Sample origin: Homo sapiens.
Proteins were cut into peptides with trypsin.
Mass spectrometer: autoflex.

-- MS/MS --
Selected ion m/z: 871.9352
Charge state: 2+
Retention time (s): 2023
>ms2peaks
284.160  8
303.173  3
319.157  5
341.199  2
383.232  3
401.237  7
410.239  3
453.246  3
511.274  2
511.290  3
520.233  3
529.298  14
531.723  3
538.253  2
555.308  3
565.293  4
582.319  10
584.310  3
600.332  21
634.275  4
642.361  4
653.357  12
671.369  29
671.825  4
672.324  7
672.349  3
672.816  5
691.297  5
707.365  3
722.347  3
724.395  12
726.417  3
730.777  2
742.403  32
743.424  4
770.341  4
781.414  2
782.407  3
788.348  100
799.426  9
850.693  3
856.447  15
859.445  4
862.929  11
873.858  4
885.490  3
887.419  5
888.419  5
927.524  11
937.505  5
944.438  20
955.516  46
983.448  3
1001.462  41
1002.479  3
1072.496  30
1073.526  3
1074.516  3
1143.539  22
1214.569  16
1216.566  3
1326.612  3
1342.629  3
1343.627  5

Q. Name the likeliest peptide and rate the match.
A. TSIVQAAAGGVPGGGSNN(deam)GK
Reliability: very likely

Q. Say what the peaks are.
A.
284.160 b3-H2O
319.157 y3
401.237 b4
511.290 b5-H2O
520.233 y5
529.298 b5
582.319 b6-H2O
600.332 b6
634.275 y7
653.357 b7-H2O
671.369 b7
691.297 y8
724.395 b8-H2O
742.403 b8
770.341 y9-H2O
781.414 b9-H2O
782.407 b9-NH3
788.348 y9
799.426 b9
856.447 b10
862.929 precursor-H2O++
887.419 y10
888.419 y10 iso1
927.524 a11
937.505 b11-H2O
944.438 y11
955.516 b11
983.448 y12-H2O
1001.462 y12
1072.496 y13
1143.539 y14
1214.569 y15
1342.629 y16
1343.627 y16 iso1

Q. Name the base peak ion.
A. The ion observed at m/z 788.348 is y9. It represents the last 9 residues (PGGGSNNGK), charge 1+.

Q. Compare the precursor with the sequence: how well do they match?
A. Computed m/z 871.9370, giving -2.1 ppm error.

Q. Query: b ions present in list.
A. b4, b5, b6, b7, b8, b9, b10 and b11.